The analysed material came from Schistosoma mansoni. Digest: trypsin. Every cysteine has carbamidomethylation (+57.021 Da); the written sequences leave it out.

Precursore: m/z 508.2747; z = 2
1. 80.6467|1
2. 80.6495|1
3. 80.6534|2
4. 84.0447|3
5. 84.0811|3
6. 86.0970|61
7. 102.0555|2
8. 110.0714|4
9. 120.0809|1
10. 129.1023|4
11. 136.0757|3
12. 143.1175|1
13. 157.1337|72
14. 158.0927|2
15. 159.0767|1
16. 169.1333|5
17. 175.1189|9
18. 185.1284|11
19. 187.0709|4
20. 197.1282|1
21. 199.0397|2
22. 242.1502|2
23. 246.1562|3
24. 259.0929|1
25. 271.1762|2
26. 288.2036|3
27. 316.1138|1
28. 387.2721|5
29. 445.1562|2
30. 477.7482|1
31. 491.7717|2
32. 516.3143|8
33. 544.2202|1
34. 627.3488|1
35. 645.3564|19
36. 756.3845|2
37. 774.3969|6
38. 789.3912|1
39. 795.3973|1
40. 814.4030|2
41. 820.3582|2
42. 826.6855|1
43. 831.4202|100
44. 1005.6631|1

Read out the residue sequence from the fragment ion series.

The 2+ precursor ion, m/z 508.2747, has neutral mass 1014.535 Da.

y-ion series, C-terminus onward, starting at 19.018 (water plus a proton):
y1 175.1189: +156.1011 = R
y2 288.2036: +113.0847 = L/I
y3 387.2721: +99.0685 = V
y4 516.3143: +129.0422 = E
y5 645.3564: +129.0421 = E
y6 774.3969: +129.0405 = E
y7 831.4202: +57.0233 = G
Final y -> MH+: 184.12 = a gap that may be A + L/I (this step gives no order)

b ladder as read from the N-terminus, with a proton (1.007) as the base:
b2 185.1284: +184.1211 = a gap that may be A + L/I (this step gives no order)
b3 242.1502: +57.0218 = G

Together the steps give [184.1211 Da]GEEEVLR, with each open stretch written as its mass. Mass does not tell L from I, so L stands for either.

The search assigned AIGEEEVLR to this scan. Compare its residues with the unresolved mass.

- AI: calculated 184.121, observed 184.1211
Calculated mass 1014.535 Da; observed 1014.535 Da.

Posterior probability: 99%
Ion assignments:
831.42,y7
157.13,a2
86.10,L/I immonium
645.36,y5
185.13,b2
175.12,y1
516.31,y4
774.40,y6
387.27,y3
187.07,internal GE
288.20,y2
84.04,E-H2O immonium
242.15,b3
445.16,internal GEEE
756.38,y6-H2O
102.06,E immonium
158.09,y1-NH3
271.18,y2-NH3
259.09,internal EE
627.35,y5-H2O
316.11,internal GEE
159.08,internal GE-CO